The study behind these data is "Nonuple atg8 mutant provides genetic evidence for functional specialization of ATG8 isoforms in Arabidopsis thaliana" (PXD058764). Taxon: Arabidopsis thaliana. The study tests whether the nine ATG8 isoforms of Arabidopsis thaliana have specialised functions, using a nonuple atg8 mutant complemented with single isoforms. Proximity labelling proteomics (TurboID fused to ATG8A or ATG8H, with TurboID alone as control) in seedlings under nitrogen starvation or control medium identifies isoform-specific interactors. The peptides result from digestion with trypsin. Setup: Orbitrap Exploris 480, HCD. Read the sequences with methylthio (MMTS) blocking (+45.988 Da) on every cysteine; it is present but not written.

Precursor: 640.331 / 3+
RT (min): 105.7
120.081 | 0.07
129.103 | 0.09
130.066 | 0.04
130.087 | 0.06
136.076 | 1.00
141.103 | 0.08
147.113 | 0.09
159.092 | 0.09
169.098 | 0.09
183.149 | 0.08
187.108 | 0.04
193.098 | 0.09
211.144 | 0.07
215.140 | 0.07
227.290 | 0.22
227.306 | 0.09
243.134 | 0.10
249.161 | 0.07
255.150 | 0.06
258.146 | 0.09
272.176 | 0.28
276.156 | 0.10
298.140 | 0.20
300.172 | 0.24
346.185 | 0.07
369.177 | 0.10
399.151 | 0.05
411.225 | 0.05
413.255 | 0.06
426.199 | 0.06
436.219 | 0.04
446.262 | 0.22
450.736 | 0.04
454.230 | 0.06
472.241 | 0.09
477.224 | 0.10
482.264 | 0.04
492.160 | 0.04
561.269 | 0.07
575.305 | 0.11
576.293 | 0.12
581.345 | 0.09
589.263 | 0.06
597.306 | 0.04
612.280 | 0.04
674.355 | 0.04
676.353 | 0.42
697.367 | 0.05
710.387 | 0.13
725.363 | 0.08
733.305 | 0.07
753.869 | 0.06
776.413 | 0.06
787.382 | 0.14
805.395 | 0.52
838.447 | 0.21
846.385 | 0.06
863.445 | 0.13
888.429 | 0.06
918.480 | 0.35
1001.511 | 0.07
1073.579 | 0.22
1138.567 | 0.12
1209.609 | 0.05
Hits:
- WLLPAEAGYLETEGLEK [very high, 99%]
Calculated monoisotopic mass: 1917.9724 Da
Bonds covered: 13 of 16
Order not shown by the fragments: W1-L2, P4-A5, G14-L15
Interpreted peaks: 147.113 = y(1); 276.156 = y(2); 446.262 = y(4); 575.305 = y(5); 676.353 = y(6); 805.395 = y(7); 918.480 = y(8); 1138.567 = y(10); 1209.609 = y(11); 753.869 = y(14)++; 300.172 = b(2); 413.255 = b(3); 581.345 = b(5); 710.387 = b(6); 838.447 = b(8); 1001.511 = b(9); 129.103 = y(1)-H2O; 130.087 = y(1)-NH3; 258.146 = y(2)-H2O; 787.382 = y(7)-H2O; 450.736 = y(8)-H2O++; 561.269 = y(10)-NH3++; 272.176 = a(2); 141.103 = internal PA-CO; 169.098 = internal PA; 183.149 = internal LP-CO; 211.144 = internal LP; 215.140 = internal LE-CO; 243.134 = internal LE; 298.140 = internal PAE; 369.177 = internal PAEA; 411.225 = internal LPAE; 426.199 = internal PAEAG; 589.263 = internal PAEAGY; 136.076 = imm. Y; 159.092 = imm. W